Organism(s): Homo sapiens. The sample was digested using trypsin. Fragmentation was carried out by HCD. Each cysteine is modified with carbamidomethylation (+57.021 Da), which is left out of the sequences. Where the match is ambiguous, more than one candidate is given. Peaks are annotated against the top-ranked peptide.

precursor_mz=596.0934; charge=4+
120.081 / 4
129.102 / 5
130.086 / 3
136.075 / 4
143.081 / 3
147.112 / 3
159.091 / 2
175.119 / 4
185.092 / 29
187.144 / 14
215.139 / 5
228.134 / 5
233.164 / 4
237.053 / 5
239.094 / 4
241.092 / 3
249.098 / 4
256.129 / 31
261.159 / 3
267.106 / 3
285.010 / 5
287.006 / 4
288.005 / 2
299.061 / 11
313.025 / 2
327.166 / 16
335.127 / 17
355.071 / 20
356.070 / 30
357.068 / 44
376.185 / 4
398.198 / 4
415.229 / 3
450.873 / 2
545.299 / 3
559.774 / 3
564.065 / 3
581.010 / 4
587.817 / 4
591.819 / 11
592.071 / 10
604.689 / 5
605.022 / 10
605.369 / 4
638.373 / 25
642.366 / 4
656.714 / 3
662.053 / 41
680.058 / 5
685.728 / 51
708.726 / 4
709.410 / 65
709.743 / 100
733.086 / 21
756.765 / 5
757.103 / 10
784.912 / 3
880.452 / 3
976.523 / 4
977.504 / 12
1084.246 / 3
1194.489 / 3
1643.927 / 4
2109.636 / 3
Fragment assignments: 709.743 y21+++ isotope, 709.410 y21+++, 685.728 y20+++, 662.053 y19+++, 256.129 b3, 185.092 b2, 638.373 y18+++, 733.086 y22+++, 327.166 b4, 605.022 y17+++ isotope, 757.103 y23+++ isotope, 604.689 y17+++, 228.134 a3, 756.765 y23+++, 398.198 b5, 581.010 y16+++, 175.119 y1, 143.081 internal AA
First choice: [Acetyl]-AAAAAATAAAAASIRERQTVALKR
Estimated probability: 90%
Other candidates: none close
Chemical formula: C100H177N35O32
Theoretical neutral mass: 2380.3299 Da
Precursor mass error: +6.1 ppm
Bond coverage: 9 of 23
Source protein: Sec1 family domain-containing protein 1 (SCFD1, Q8WVM8)
Protein positions: 2-25
Protein's organism: Homo sapiens